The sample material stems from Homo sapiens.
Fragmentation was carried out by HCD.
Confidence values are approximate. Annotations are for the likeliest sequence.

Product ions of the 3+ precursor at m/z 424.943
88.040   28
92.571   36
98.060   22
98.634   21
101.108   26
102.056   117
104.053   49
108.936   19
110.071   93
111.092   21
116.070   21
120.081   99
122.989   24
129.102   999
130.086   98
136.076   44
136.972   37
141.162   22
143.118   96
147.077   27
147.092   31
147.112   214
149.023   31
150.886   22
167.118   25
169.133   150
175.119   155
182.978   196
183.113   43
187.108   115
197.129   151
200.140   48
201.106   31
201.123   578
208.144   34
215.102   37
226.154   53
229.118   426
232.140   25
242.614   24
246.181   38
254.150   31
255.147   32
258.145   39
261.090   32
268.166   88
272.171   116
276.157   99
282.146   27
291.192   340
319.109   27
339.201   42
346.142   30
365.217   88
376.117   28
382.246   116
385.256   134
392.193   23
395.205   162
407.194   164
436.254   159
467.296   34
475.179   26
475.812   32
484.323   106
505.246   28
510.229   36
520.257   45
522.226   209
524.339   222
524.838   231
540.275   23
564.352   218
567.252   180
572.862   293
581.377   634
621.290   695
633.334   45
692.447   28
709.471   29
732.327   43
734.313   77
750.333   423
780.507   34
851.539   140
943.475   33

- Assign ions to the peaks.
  [(581.38, "y5"), (291.19, "y5++"), (572.86, "y11++"), (524.84, "y10++ isotope"), (524.34, "y10++"), (564.35, "b6"), (436.25, "int. PPVAA"), (175.12, "y1"), (851.54, "y8"), (385.26, "y3"), (272.17, "y2"), (382.25, "y7-NH3++"), (484.32, "y4"), (365.22, "int. PPVA"), (268.17, "int. PVA"), (226.15, "b2"), (339.20, "int. PVAA"), (780.51, "y7"), (208.14, "b2-H2O"), (467.30, "y4-NH3"), (255.15, "y2-NH3"), (475.81, "y9++"), (709.47, "y6"), (692.45, "b7"), (101.11, "a1")]

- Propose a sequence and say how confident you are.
  KPPVAAKPVIPR - 99%

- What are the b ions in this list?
  b2, b6 and b7.

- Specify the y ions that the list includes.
  y1, y2, y3, y4, y5, y6, y7, y8, y9, y10 and y11.